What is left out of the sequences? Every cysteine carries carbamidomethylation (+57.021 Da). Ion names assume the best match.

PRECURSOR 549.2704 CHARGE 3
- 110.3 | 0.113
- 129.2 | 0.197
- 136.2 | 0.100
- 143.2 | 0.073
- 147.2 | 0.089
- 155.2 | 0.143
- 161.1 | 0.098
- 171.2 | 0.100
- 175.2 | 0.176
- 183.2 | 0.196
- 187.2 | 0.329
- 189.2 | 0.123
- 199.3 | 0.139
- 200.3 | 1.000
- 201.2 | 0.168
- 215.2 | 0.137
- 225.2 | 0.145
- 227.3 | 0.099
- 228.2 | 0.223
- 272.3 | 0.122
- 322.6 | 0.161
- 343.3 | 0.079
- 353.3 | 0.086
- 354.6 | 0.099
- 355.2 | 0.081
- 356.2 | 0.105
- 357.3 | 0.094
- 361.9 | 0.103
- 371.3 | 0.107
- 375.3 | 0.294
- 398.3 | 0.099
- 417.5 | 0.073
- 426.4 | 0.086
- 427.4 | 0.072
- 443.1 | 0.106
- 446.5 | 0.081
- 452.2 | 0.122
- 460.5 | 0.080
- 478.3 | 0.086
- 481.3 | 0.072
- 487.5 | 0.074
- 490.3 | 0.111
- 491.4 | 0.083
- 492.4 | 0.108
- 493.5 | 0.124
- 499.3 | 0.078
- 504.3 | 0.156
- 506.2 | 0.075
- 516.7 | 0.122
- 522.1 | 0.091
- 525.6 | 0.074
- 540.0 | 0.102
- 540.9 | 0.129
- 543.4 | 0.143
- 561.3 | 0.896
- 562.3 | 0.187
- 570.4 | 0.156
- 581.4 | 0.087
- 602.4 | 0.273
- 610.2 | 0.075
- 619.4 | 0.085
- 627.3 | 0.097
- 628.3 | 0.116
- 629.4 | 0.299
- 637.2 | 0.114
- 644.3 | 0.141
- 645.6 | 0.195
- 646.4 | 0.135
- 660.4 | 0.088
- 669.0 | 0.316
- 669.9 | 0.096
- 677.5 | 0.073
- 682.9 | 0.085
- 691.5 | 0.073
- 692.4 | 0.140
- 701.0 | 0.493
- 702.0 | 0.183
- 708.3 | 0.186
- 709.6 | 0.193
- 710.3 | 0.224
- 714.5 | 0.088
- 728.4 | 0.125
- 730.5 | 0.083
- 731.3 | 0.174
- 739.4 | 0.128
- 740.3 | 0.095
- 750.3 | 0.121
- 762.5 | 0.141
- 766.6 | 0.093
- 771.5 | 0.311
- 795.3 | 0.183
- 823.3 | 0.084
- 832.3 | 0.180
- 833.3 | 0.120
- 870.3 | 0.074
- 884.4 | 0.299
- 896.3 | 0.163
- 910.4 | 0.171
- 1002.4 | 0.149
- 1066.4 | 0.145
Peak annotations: 200.3 [a(2)+] | 561.3 [y(5)+] | 701.0 [y(13)-H2O++] | 375.3 [y(3)+] | 602.4 [y(11)++] | 228.2 [b(2)+] | 708.3 [y(6)+] | 795.3 [y(7)+] | 175.2 [y(1)+] | 504.3 [y(4)+] | 750.3 [b(7)+] | 637.2 [b(6)+] | 356.2 [b(3)+] | 398.3 [y(7)++] | 766.6 [y(14)++] | 426.4 [b(8)++]
Sequence: NLQSHGLTSM[Oxidation]GESLR - 99%
PTMs: oxidation on M10 | Theoretical neutral mass: 1644.7890 Da | Precursor mass error: +0.2 ppm | Matched intensity: 29% | Backbone bonds with an ion: 12 of 14 | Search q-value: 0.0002 | Observed mass: 1644.789 Da

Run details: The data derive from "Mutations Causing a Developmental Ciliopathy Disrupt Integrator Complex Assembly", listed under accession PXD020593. Species listed for the study: Drosophila melanogaster and Homo sapiens. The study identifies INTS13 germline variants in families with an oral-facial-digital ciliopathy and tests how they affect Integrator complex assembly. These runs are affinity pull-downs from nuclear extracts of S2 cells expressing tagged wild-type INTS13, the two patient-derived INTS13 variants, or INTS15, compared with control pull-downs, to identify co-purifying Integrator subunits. Protease for the digest: trypsin. Spectrometer: Orbitrap Fusion. Fragment m/z values are accurate only to about 0.5.